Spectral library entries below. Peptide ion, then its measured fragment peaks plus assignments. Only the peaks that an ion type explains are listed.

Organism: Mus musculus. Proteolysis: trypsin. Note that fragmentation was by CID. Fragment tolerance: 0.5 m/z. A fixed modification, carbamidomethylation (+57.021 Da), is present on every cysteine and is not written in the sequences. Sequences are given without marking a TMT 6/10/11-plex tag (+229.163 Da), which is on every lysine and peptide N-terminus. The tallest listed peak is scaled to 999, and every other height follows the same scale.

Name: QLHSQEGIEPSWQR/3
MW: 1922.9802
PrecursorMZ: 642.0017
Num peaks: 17
476.92 254 b6++
505.41 364 b7++
561.84 338 b8++
576.44 96 y4+
591.35 94 b3-NH3+
608.47 221 b3+
615.26 143 y10++
617.35 172 b9-H2O++
626.24 999 b9++
636.19 394 prec-H2O+++
673.43 676 y5+
802.35 496 y6+
803.42 131 y6+ M+1
823.63 95 b5+
875.60 129 b13++
972.58 206 y8+
1101.68 95 y9+
Assignment confidence: 99%